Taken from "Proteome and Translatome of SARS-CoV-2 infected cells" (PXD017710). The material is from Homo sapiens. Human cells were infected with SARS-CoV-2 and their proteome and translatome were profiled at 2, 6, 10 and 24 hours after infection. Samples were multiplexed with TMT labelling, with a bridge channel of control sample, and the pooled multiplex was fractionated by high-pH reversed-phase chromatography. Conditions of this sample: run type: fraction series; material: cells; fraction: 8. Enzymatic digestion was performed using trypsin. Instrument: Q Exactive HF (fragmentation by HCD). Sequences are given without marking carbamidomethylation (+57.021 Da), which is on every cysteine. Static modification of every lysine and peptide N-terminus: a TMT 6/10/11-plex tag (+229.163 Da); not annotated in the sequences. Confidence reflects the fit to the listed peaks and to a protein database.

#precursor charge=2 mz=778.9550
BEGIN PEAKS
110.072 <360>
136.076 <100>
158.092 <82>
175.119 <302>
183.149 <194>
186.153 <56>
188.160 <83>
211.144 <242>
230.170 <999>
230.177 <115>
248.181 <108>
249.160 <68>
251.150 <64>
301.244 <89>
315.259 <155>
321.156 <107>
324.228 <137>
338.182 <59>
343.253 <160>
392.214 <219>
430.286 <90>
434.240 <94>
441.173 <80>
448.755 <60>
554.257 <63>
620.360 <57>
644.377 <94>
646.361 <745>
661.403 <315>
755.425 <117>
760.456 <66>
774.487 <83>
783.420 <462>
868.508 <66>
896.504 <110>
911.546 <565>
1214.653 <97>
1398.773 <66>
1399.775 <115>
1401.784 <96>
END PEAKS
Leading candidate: LSTDHIPILYR
Estimated confidence: 99%
Modifications: only the fixed ones
Elemental formula: C69[13C]4H118N17[15N]O19
Mass error: +1.9 ppm
Matched intensity: 86%
Backbone bonds with an ion: 7 of 10
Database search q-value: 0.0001
From protein: Glutamine--fructose-6-phosphate aminotransferase [isomerizing] 1 (GFPT1, Q06210)
Residues: 217-227
Protein's organism: Homo sapiens
Observed mass: 1555.895 Da
Fragment assignments:
175.119 y1
338.182 y2
661.403 y5
774.487 y6
911.546 y7
1214.653 y10
343.253 b1
430.286 b2
646.361 b4
783.420 b5
392.214 b5^2
896.504 b6
448.755 b6^2
158.092 y1-NH3
321.156 y2-NH3
434.240 y3-NH3
644.377 y5-NH3
315.259 a1
755.425 a5
868.508 a6
183.149 int(IP-CO)
211.144 int(IP)
251.150 int(HI)
324.228 int(IPI)
441.173 int(STDH)
110.072 imm H
136.076 imm Y
230.170 whole tag